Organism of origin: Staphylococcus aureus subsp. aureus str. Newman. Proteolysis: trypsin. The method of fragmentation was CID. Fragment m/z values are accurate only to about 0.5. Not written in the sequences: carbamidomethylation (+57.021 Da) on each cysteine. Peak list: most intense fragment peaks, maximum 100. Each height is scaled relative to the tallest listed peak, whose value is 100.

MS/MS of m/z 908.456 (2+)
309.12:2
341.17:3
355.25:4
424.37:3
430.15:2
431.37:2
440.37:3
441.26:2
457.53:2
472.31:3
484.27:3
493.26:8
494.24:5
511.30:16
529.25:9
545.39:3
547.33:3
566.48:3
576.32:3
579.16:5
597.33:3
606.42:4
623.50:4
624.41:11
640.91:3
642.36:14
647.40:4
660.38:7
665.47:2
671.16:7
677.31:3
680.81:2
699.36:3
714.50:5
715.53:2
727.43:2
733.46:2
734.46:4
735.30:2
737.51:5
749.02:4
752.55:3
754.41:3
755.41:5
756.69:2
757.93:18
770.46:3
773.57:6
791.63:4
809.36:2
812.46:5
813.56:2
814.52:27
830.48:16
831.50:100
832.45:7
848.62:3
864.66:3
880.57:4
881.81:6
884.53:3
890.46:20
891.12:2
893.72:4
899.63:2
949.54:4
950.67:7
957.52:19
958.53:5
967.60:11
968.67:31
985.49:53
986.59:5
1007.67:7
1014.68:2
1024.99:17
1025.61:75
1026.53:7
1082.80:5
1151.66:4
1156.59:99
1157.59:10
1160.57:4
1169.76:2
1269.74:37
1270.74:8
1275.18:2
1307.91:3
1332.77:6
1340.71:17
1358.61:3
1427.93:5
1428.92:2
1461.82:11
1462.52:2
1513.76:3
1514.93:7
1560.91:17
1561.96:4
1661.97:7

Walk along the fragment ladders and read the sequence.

Neutral mass 1814.897 Da (precursor m/z 908.456, 2+).

y ladder from the C-terminus, baseline water + proton = 19.018:
y? 355.25: +336.23 = a gap that this step does not resolve
y? 484.27: +129.02 = E
y? 647.40: +163.13 = Y
y? 734.46: +87.06 = S
y? 831.50: +97.04 = P
y? 968.67: +137.17 = H
y? 1025.61: +56.94 = G
y? 1156.59: +130.98 = M
y? 1269.74: +113.15 = L/I
y? 1340.71: +70.97 = A
y? 1427.93: +87.22 = S
y? 1514.93: +87.00 = S
Last y ion to MH+: 300.97 = a gap, perhaps D + W

With a proton (1.007) as the starting point, the b ladder from the N-terminus reads:
b? 547.33: +546.32 = a gap that this step does not resolve
b? 660.38: +113.05 = L/I
b? 791.63: +131.25 = M
b? 848.62: +56.99 = G
b? 985.49: +136.87 = H
b? 1082.80: +97.31 = P
b? 1169.76: +86.96 = S
b? 1332.77: +163.01 = Y
b? 1461.82: +129.05 = E
b? 1560.91: +99.09 = V
b? 1661.97: +101.06 = T
Gap between the last b ion and the whole peptide (MH+, less water): 135.92 = a gap that this step does not resolve

Reading, N- to C-terminus: (300.97 Da)SSALMGHPSYEVT(135.92 Da) (unresolved stretches are given as masses). Any L could be I.

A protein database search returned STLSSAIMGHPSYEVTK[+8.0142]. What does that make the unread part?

300.97 = STL (calculated 301.164)
135.92 = K[+8.0142] (calculated 136.109)
Whole peptide: calculated 1814.896 Da, measured 1814.897.

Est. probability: 99%
Annotated peaks: 831.50 y_7, 1156.59 y_10, 1025.61 y_9, 985.49 b_10, 1269.74 y_11, 968.67 y_8, 814.52 y_7-NH3 or y_15++, 957.52 a_10, 757.93 y_14++, 1340.71 y_12, 1560.91 b_15, 830.48 b_9-H2O, 642.36 b_7-H2O, 967.60 b_10-H2O, 1461.82 b_14, 1157.59 y_10 isotope, 529.25 b_6-H2O, 493.26 b_10++, 1270.74 y_11 isotope, 1026.53 y_9 isotope, 832.45 y_7 isotope, 1661.97 b_16, 1514.93 y_14, 660.38 b_7, 1007.67 y_9-H2O, 1332.77 b_13, 773.57 b_8-H2O, 1427.93 y_13, 1082.80 b_11, 986.59 b_10 isotope, 355.25 y_3, 791.63 b_8, 647.40 y_5, 1561.96 b_15 isotope, 1151.66 b_12-H2O, 734.46 y_6, 547.33 b_6, 848.62 b_9, 484.27 y_4, 1169.76 b_12, 735.30 y_6 isotope, 1428.92 y_13 isotope